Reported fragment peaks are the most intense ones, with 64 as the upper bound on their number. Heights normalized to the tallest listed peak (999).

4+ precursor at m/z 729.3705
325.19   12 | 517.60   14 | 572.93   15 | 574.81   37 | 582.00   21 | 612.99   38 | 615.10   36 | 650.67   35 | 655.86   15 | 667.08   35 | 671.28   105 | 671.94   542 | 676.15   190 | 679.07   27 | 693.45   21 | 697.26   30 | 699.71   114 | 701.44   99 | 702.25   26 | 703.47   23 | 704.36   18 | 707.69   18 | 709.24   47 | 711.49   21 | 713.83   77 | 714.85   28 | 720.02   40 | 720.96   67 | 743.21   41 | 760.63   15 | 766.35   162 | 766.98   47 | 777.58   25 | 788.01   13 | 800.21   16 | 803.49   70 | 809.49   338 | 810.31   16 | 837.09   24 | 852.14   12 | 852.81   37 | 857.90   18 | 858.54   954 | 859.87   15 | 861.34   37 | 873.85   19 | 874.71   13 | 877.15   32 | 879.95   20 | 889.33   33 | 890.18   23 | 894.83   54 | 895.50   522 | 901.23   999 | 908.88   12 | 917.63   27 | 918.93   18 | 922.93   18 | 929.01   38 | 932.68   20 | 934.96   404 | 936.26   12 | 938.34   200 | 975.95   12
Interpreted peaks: 901.23 -> y22+++; 858.54 -> y21+++; 934.96 -> y23+++; 809.49 -> y20+++; 938.34 -> a8; 766.35 -> y19+++; 699.71 -> y17+++; 877.15 -> b15++; 777.58 -> y6
Likeliest peptide: ITQFEAEFLDHVKGHQQEM(+15.99)LTQIR (99%)
Modified residues: oxidation on M19; Chemical formula: C128H200N36O40S; Monoisotopic mass: 2913.4443 Da; Precursor mass error: +2.9 ppm; Intensity explained: 53%; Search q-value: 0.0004; Residues the ladder does not order: A6-E7, F8-H15, Q16-E18, M19-R24

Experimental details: The sample material stems from Magallana gigas. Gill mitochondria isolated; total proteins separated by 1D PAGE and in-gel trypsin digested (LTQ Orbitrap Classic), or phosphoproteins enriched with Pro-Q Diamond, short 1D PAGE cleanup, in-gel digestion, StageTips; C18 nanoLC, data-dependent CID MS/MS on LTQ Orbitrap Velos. Proteins were subjected to digestion with trypsin. Fragmentation | CID. Fragment m/z values are accurate only to about 0.5.